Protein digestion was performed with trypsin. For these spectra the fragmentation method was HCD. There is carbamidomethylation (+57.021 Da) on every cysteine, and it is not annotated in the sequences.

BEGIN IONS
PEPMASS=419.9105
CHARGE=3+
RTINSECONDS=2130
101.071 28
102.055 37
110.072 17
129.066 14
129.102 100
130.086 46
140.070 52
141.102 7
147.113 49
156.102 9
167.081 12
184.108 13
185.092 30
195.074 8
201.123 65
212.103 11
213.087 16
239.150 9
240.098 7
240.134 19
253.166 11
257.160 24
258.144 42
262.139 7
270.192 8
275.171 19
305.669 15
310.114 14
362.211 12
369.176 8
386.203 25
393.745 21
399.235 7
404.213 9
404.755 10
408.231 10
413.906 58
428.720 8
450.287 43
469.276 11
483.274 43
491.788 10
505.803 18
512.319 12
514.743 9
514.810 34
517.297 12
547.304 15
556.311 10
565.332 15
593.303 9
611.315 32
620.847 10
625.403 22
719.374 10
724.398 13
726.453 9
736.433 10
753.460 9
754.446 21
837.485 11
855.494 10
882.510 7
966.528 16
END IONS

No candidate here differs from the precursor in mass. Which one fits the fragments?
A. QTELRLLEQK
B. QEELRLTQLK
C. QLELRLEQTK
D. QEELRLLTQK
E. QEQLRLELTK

A (QTELRLLEQK). The counts of b and y ions that match are 9 for A, 3 for B, 5 for C, 5 for D and 3 for E.

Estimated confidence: high
Peaks accounted for: 101.071 (a1), 102.055 (imm E), 129.102 (y1-H2O), 130.086 (y1-NH3), 147.113 (y1), 212.103 (b2-H2O), 213.087 (b2-NH3), 257.160 (y2-H2O), 258.144 (y2-NH3), 270.192 (int LR), 275.171 (y2), 305.669 (b5-H2O^2), 362.211 (b6-H2O^2), 386.203 (y3-H2O), 393.745 (y6^2), 399.235 (int ELR), 404.213 (y3), 413.906 (parent-H2O^3), 450.287 (y7^2), 483.274 (b8-H2O^2), 505.803 (y8-H2O^2), 512.319 (int ELRL), 514.810 (y8^2), 517.297 (y4), 547.304 (b9-H2O^2), 556.311 (b9^2), 565.332 (y9^2), 611.315 (b5-NH3), 724.398 (b6-NH3), 837.485 (b7-NH3), 966.528 (b8-NH3)